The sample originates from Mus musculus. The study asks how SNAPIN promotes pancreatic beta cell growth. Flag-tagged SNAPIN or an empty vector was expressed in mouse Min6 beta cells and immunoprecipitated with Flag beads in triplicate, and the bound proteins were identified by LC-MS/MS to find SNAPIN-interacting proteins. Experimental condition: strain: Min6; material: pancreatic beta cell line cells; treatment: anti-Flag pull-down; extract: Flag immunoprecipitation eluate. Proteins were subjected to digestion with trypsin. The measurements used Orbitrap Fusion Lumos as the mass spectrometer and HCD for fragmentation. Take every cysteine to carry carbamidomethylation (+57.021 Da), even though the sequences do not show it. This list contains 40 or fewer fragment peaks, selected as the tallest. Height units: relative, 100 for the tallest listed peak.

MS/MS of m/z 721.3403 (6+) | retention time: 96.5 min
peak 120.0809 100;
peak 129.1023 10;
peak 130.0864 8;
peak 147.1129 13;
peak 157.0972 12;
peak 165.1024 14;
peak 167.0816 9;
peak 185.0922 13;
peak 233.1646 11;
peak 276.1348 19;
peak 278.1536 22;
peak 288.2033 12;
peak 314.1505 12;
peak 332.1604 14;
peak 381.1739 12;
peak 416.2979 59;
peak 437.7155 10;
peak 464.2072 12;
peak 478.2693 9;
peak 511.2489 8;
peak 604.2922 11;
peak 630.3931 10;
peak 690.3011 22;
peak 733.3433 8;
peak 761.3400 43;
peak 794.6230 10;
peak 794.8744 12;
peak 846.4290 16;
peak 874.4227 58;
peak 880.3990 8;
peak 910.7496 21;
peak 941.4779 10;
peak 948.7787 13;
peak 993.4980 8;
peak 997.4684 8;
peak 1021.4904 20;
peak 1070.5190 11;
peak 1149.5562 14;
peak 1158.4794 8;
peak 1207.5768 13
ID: FRCPEALFQPSFLGME(me)SCGIHETTFNSIM(ox)KCDVDIR (20%); else FRCPEALFQPSFLGM(ox)ESCGIHETTFNSIMK(me)CDVDIR (5%); else FRCPEALFQPSFLGM(ox)ESCGIHETTFNSIMKCD(me)VDIR (5%); else FRCPEALFQPSFLGM(ox)ESCGIHETTFNSIMKCDVD(me)IR (5%)
The site of the modification is ambiguous.
Neutral mass: 4321.998 Da
Peak labels (best match): {"120.0809": "imm. F", "157.0972": "internal-PS-CO", "167.0816": "internal-PS-H2O", "185.0922": "internal-PS", "276.1348": "internal-FQ", "288.2033": "y2", "314.1505": "internal-PSF-H2O", "332.1604": "internal-PSF", "381.1739": "b6²⁺", "437.7155": "b7²⁺", "464.2072": "b3", "511.2489": "b8²⁺", "690.3011": "b5", "733.3433": "a6", "761.3400": "b6", "846.4290": "a7", "874.4227": "b7", "993.4980": "a8", "1021.4904": "b8", "1149.5562": "b9"}